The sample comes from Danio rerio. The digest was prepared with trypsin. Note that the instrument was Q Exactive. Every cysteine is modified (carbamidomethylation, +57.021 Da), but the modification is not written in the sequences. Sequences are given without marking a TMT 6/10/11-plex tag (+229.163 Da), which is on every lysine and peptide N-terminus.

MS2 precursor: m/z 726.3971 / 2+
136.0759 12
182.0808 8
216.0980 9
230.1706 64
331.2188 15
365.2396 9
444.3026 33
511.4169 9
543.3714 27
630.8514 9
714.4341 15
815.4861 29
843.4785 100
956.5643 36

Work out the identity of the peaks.
m/z 136.0759: immonium Y
m/z 182.0808: y1
m/z 216.0980: internal-QS
m/z 230.1706: whole tag
m/z 331.2188: b1
m/z 444.3026: b2
m/z 543.3714: b3
m/z 714.4341: b5
m/z 815.4861: a6
m/z 843.4785: b6
m/z 956.5643: b7

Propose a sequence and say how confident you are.
TIVNGELVQSY (confidence 0.99)

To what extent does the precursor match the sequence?
The m/z calculates to 726.4008, so the error is -5.1 ppm.

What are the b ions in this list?
b1, b2, b3, b5, b6 and b7.